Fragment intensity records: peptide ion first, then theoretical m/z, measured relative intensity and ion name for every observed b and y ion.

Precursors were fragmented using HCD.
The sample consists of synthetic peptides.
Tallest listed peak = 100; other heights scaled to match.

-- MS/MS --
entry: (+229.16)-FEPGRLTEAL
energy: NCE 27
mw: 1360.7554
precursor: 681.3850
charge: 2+
M/Z|abundance|Annotation
132.102|6|y1
203.139|11|y2
332.182|3|y3
377.239|30|b1
408.732|18|b5^2+
433.229|2|y4
465.274|7|b6^2+
506.281|100|b2
515.798|7|b7^2+
580.319|90|b8^2+
615.838|60|b9^2+
702.414|3|y6
856.489|66|y8
985.531|14|y9
1030.588|3|b7

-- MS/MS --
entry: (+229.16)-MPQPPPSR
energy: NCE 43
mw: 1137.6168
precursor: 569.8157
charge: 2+
M/Z|abundance|Annotation
175.119|44|y1
262.151|3|y2
277.158|3|y5^2+
359.204|13|y3
361.211|100|b1
456.257|22|y4
458.263|12|b2
553.309|97|y5
586.322|82|b3
681.368|4|y6
778.421|84|y7

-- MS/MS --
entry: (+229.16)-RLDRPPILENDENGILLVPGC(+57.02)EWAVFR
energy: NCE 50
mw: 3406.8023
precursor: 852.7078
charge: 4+
M/Z|abundance|Annotation
175.119|72|y1
307.695|16|b3^2+
322.187|19|y2
359.896|3|b7^3+
385.745|4|b4^2+
386.271|30|b1
397.591|4|b8^3+
440.605|6|b9^3+
478.619|6|b10^3+
482.798|3|b6^2+
492.293|22|y4
499.355|7|b2
516.961|21|b11^3+
539.340|9|b7^2+
559.976|3|b12^3+
595.882|9|b8^2+
597.990|1|b13^3+
614.382|91|b3
660.404|24|b9^2+
678.372|37|y5
717.425|21|b10^2+
770.483|15|b4
774.938|100|b11^2+
807.415|12|y6
808.935|3|y14^2+
839.460|18|b12^2+
865.956|9|y15^2+
896.481|27|b13^2+
924.992|33|b14^2+
981.534|4|b15^2+
1024.467|25|y8
1121.520|64|y9
1220.588|6|y10
1333.672|4|y11

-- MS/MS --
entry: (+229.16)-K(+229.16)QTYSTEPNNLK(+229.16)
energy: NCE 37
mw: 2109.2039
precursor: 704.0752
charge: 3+
M/Z|abundance|Annotation
294.218|7|b1^2+
358.247|14|b2^2+
376.276|77|y1
407.753|44|y5^2+
408.771|38|b3^2+
489.360|29|y2
490.302|34|b4^2+
533.818|48|b5^2+
584.342|44|b6^2+
587.428|9|b1
603.403|28|y3
648.864|100|b7^2+
697.390|10|b8^2+
715.487|5|b2
717.446|20|y4
754.411|9|b9^2+
811.433|10|b10^2+
814.498|71|y5
816.534|6|b3
867.975|3|b11^2+
943.541|5|y6
979.598|6|b4
1044.589|4|y7
1066.630|5|b5
1131.621|6|y8
1167.677|4|b6
1294.684|2|y9
1296.720|12|b7

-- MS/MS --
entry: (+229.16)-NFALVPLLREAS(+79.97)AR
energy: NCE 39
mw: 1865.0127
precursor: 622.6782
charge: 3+
M/Z|abundance|Annotation
175.119|50|y1
246.156|35|y2
344.213|21|b1
491.282|22|b2
562.319|61|b3
627.400|12|b9^2+
675.403|100|b4
691.922|6|b10^2+
727.440|6|b11^2+
774.471|49|b5
984.608|4|b7

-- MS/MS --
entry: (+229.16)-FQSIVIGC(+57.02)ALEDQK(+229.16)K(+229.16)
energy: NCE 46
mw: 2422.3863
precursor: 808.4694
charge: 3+
M/Z|abundance|Annotation
367.270|1|y2^2+
376.276|39|y1
377.239|52|b1
431.300|16|y3^2+
488.813|4|y4^2+
505.297|60|b2
553.335|2|y5^2+
592.329|100|b3
609.877|1|y6^2+
705.413|74|b4
733.534|9|y2
753.921|2|y9^2+
804.482|55|b5
810.463|1|y10^2+
861.592|12|y3
917.566|10|b6
974.587|7|b7
976.619|6|y4
1105.662|4|y5
1134.618|4|b8
1205.655|2|b9
1218.746|2|y6
1289.783|2|y7
1449.814|1|y8
1506.835|3|y9
1562.809|1|b12

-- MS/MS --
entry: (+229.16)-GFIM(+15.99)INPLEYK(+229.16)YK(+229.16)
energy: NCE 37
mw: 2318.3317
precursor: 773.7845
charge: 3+
M/Z|abundance|Annotation
287.192|30|b1
376.276|55|y1
434.260|75|b2
448.802|14|y3^2+
530.334|58|y4^2+
539.339|62|y2
547.344|92|b3
594.855|20|y5^2+
651.397|6|y6^2+
694.380|43|b4
699.924|100|y7^2+
756.945|35|y8^2+
807.464|13|b5
813.487|16|y9^2+
887.005|3|y10^2+
891.007|6|b11^2+
896.597|24|y3
921.507|28|b6
943.547|2|y11^2+
972.539|4|b12^2+
1059.660|38|y4
1131.643|2|b8
1188.703|34|y5
1260.686|2|b9
1301.787|8|y6
1398.840|35|y7
1512.883|11|y8
1625.967|3|y9
1944.071|3|b12